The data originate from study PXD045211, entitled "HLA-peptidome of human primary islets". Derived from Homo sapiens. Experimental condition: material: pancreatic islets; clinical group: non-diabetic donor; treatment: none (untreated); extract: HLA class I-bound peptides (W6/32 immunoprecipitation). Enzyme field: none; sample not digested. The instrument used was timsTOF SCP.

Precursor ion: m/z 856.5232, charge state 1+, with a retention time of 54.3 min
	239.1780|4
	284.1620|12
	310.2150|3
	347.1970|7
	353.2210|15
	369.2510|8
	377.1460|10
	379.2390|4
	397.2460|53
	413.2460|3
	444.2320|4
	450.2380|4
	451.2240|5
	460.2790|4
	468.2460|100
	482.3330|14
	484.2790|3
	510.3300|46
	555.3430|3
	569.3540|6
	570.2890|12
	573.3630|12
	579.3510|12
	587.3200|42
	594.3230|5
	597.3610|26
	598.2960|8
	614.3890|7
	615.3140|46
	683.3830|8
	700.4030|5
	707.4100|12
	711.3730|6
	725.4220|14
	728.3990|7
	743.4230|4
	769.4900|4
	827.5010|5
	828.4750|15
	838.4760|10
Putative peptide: SPVLISQL [0.99]
Chemical formula: C39H69N9O12; Calculated monoisotopic mass: 855.5066 Da; Bond coverage: 6 of 7; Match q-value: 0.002; Protein match: Protein transport protein Sec16A (SEC16A, O15027); Protein's organism: Homo sapiens; Precursor neutral mass: 855.516 Da; Residues whose order the peaks leave open: P2-V3
Peak identities:
| m/z | ion |
|---|---|
| 397.2460 | b4 |
| 510.3300 | b5 |
| 597.3610 | b6 |
| 482.3330 | a5 |
| 725.4220 | b7 |
| 707.4100 | b7-H2O |
| 284.1620 | b3 |
| 579.3510 | b6-H2O |
| 573.3630 | y5 |
| 369.2510 | a4 |
| 347.1970 | y3 |
| 379.2390 | b4-H2O |
| 460.2790 | y4 |
| 769.4900 | y7 |
| 310.2150 | internal-PVL |